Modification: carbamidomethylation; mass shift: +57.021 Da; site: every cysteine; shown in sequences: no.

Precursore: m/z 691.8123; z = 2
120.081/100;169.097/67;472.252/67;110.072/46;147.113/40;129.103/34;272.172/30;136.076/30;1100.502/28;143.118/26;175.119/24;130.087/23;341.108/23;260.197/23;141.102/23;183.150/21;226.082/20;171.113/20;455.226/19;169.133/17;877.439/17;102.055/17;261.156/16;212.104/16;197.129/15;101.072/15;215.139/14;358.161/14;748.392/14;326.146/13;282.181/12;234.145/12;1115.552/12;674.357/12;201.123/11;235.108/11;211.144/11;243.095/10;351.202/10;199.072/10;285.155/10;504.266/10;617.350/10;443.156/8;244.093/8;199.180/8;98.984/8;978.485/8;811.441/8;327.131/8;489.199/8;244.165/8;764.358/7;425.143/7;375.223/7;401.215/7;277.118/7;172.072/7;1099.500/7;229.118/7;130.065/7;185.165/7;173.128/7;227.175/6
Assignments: 147.113: y1 +K | 260.197: y2 +I | 375.223: y3 +D | 504.266: y4 +E | 617.350: y5 +L | 748.392: y6 +M | 877.439: y7 +E | 244.093: b2 +EN | 129.103: y1-H2O | 130.087: y1-NH3 | 226.082: b2-H2O | 341.108: b3-H2O | 102.055: a1 | 358.161: LED internal | 489.199: MLED internal | 120.081: imm. F
Putative IDs:
1. ENDFEMLEDIK | 0.99
Modified residues: none
Elemental formula: C59H91N13O23S
Monoisotopic mass: 1381.6071 Da
Precursor mass error: +2.1 ppm
Matched intensity: 33%
Bond coverage: 8 of 10
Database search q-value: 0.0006
Taxon: Caenorhabditis elegans
Residues whose order the peaks leave open: E1-N2, D3-F4

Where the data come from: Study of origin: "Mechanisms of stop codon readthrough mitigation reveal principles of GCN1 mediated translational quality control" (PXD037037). Species listed for the study: Caenorhabditis elegans and Homo sapiens. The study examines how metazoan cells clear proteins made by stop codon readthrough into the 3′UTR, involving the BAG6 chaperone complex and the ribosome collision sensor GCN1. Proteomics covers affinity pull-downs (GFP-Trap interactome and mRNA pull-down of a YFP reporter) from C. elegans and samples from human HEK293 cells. Enzyme used for proteolysis: trypsin. Instrument = Q Exactive HF; fragmentation = HCD.